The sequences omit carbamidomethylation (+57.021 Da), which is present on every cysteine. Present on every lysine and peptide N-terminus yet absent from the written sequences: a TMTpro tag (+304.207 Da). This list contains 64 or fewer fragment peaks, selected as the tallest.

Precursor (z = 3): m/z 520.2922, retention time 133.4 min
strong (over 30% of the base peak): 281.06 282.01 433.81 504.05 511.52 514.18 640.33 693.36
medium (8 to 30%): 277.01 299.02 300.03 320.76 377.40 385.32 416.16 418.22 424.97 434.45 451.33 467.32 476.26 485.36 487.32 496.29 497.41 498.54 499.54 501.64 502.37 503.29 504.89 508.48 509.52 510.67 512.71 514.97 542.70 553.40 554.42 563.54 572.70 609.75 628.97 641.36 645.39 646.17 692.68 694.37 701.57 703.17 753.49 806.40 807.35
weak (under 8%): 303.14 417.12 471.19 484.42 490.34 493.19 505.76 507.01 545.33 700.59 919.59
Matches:
#1 LCDLLSHLQR (99%)
Molecular formula: C61[13C]7H116N18[15N]2O19S; Calculated monoisotopic mass: 1557.8622 Da; Share of listed intensity explained: 43%; Protein match: Caspase recruitment domain-containing protein 19 (CARD19, Q96LW7); Location: 62-71; Measured neutral mass: 1557.855 Da
Peak annotations: 303.14 is y2, 320.76 is y5++, 377.40 is y6++, 416.16 is y3, 417.12 is y3 13C, 418.22 is b1, 433.81 is y7++, 504.05 is b6++, 514.18 is parent-H2O+++, 553.40 is y4, 554.42 is y4 13C, 628.97 is b8++, 640.33 is y5, 641.36 is y5 13C, 693.36 is b3, 694.37 is b3 13C, 753.49 is y6, 806.40 is b4, 807.35 is b4 13C, 919.59 is b5

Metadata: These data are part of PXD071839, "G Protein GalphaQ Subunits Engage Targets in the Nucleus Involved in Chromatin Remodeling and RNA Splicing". Sample origin: Homo sapiens. The digest was prepared with trypsin. Which instrument and fragmentation? Orbitrap Fusion and CID. MS2 resolution: low (0.5 m/z tolerance).